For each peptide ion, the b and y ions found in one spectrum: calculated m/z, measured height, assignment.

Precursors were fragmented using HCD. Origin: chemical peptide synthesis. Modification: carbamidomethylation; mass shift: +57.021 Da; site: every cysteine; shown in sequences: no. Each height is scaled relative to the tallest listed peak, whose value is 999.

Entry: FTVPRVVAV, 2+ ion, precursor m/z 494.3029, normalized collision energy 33
-----
118.086(90) <y1>
189.123(100) <y2>
249.123(170) <b2>
320.711(20) <y6²⁺>
543.361(20) <y5>
601.346(20) <b5>
640.414(999) <y6>
700.414(50) <b6>
739.482(410) <y7>
799.482(80) <b7>
840.530(220) <y8>
870.520(60) <b8>
-----

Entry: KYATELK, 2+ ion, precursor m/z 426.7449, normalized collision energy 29
-----
147.113(999) <y1>
260.197(220) <y2>
363.203(679) <b3>
464.250(80) <b4>
490.287(370) <y4>
593.293(869) <b5>
706.377(70) <b6>
724.388(60) <y6>
-----

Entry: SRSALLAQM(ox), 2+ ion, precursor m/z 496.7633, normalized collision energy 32
-----
166.053(999) <y1>
244.140(30) <b2>
294.112(150) <y2>
314.692(20) <b6²⁺>
331.172(20) <b3>
350.211(20) <b7²⁺>
365.149(90) <y3>
402.210(70) <b4>
478.233(10) <y4>
515.294(470) <b5>
628.378(879) <b6>
699.415(809) <b7>
827.473(549) <b8>
-----

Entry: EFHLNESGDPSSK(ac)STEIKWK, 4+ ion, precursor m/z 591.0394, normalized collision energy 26
-----
147.113(20) <y1>
333.192(40) <y2>
385.677(10) <b6²⁺>
414.177(20) <b3>
429.193(20) <b7²⁺>
444.910(589) <y11³⁺>
461.287(20) <y3>
515.217(30) <b9²⁺>
574.371(20) <y4>
574.819(80) <y9²⁺>
618.335(130) <y10²⁺>
641.304(60) <b5>
666.862(999) <y11²⁺>
703.414(20) <y5>
724.375(90) <y12²⁺>
752.886(240) <y13²⁺>
770.347(80) <b6>
796.402(90) <y14²⁺>
804.461(20) <y6>
891.493(60) <y7>
1029.427(90) <b9>
1148.631(20) <y9>
-----

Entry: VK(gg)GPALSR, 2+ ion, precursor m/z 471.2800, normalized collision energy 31
-----
175.119(30) <y1>
262.151(30) <y2>
342.214(40) <b2>
375.235(20) <y3>
399.235(20) <b3>
421.746(160) <y7²⁺>
446.272(10) <y4>
543.325(160) <y5>
600.346(999) <y6>
842.484(110) <y7>
-----